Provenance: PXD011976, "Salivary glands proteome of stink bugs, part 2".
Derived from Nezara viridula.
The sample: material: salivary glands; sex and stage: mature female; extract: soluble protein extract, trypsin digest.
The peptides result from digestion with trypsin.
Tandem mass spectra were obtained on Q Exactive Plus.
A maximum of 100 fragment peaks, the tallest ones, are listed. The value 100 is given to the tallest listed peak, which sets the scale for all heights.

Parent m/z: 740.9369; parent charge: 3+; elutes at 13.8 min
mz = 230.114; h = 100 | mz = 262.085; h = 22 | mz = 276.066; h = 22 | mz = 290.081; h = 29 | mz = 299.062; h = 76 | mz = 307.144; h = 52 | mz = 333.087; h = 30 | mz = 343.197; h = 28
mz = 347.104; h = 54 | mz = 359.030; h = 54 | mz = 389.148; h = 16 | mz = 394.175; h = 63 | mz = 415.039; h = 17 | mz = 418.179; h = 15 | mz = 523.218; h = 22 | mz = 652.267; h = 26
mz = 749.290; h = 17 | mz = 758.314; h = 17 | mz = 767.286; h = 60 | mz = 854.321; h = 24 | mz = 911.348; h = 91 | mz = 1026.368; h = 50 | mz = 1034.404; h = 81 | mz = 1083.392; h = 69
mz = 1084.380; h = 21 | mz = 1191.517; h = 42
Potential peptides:
  TQIC[Carbamidomethyl]DGTSDC[Carbamidomethyl]GDGSDEESC[Carbamidomethyl]K	99%
Modifications: carbamidomethylation on C4, carbamidomethylation on C10 and carbamidomethylation on C19
Explained intensity: 61%
Backbone bonds with an ion: 11 of 19
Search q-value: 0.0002
Protein match: Neuropeptide (NEZAVI_LOCUS7537, A0A9P0H9F0)
Measured neutral mass: 2219.789 Da
Order not shown by the fragments: T1-Q2, C4-C10, C19-K20
Fragment annotation:
m/z 307.144: y2
m/z 394.175: y3
m/z 523.218: y4
m/z 652.267: y5
m/z 767.286: y6
m/z 854.321: y7
m/z 911.348: y8
m/z 1026.368: y9
m/z 1083.392: y10
m/z 230.114: b2
m/z 343.197: b3
m/z 758.314: b7-H2O
m/z 276.066: int C[Carbamidomethyl]D
m/z 333.087: int C[Carbamidomethyl]DG
m/z 389.148: int IC[Carbamidomethyl]D